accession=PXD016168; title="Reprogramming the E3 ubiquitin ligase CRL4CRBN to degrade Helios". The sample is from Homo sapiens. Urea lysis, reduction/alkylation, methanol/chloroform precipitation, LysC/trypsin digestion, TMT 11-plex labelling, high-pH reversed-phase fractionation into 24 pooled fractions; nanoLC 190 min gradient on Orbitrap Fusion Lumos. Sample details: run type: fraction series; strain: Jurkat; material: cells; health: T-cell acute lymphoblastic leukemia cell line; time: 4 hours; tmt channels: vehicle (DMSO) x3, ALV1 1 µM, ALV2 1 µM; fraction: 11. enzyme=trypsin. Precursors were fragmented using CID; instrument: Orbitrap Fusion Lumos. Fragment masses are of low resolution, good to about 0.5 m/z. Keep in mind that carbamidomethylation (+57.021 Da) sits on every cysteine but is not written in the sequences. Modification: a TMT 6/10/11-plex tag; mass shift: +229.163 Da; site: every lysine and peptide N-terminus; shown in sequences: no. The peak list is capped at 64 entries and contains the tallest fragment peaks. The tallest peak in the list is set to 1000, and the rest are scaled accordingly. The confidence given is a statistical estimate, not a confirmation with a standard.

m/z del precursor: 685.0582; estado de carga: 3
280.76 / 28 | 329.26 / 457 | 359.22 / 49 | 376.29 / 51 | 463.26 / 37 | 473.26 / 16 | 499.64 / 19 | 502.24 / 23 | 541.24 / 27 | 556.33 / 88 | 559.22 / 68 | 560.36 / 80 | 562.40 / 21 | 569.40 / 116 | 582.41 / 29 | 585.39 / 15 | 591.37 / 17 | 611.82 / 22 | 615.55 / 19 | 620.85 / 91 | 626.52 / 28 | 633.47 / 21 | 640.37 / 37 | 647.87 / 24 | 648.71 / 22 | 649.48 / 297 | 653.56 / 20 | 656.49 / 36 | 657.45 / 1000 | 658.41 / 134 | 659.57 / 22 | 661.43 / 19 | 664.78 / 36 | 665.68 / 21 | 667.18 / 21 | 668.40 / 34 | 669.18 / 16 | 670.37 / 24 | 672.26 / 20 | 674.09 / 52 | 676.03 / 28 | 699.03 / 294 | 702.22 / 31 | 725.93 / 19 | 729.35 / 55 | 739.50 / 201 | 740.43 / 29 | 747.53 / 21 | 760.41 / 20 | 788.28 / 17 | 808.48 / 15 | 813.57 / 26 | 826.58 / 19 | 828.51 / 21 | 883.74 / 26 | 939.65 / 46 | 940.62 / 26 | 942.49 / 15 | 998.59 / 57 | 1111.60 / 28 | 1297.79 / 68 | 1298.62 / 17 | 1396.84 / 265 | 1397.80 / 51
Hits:
* EPIGLSGDLEGVPPSK (confidence 99%)
Modifications: only the fixed ones
Monoisotopic mass: 2052.1509 Da
Backbone bonds with an ion: 13 of 15
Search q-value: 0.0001
Organism: Homo sapiens
Precursor neutral mass: 2052.153 Da
Assigned peaks:
mz,ion
280.76,y3^2+
329.26,y4^2+
359.22,b1
376.29,y1
463.26,y2
556.33,b9^2+
560.36,y3
569.40,b3
620.85,b10^2+
626.52,b4
657.45,y4
658.41,y4 13C
699.03,b12^2+
739.50,b5
740.43,b5 13C
747.53,b13^2+
813.57,y6
826.58,b6
998.59,b8
1111.60,b9
1297.79,b11
1298.62,b11 13C
1396.84,b12
1397.80,b12 13C